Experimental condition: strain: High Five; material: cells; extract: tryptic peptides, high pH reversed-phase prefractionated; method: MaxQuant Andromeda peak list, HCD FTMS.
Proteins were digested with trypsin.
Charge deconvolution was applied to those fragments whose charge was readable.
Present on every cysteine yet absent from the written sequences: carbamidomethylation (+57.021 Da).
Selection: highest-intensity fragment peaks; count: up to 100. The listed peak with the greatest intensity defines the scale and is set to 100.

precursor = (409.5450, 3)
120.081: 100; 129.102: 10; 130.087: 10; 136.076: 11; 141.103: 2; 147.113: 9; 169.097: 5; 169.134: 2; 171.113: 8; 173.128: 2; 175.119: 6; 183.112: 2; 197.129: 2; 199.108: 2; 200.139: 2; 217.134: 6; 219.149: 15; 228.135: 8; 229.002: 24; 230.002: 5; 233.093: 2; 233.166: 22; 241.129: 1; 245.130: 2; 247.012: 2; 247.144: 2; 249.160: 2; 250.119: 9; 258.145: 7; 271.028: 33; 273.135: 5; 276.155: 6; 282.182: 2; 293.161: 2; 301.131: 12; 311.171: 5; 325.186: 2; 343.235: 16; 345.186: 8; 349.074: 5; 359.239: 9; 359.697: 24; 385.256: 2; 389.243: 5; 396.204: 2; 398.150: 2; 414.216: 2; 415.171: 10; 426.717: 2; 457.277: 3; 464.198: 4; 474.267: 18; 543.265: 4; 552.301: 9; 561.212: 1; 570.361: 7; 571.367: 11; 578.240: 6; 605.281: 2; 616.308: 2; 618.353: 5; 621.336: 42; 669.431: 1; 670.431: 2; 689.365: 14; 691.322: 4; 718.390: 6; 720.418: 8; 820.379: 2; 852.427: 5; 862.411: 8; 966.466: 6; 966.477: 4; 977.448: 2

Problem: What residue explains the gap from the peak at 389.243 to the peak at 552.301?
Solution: The peaks are 163.058 apart, matching tyrosine (Y) with residue mass 163.063.

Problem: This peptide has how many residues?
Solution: The peptide has 9 residues.

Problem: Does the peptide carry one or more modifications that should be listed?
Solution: No, nothing to report.

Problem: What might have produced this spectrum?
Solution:
  FINYHYLEK	99%

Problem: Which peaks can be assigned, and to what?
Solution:
120.081	immonium F
129.102	y1-H2O+
130.087	y1-NH3+
136.076	immonium Y
147.113	y1+
233.166	a2+
258.145	y2-H2O+
276.155	y2+
345.186	y5++
389.243	y3+
414.216	int(HYL)
415.171	int(NYH)
426.717	y6++
552.301	y4+
578.240	int(NYHY)
689.365	y5+
820.379	b6-H2O+
852.427	y6+
966.466	y7+

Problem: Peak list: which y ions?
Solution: y1, y2, y3, y4, y5, y6 and y7.

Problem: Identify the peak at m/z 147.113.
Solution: Peak at m/z 147.113, assigned y1+: the last residue (K), charge 1+.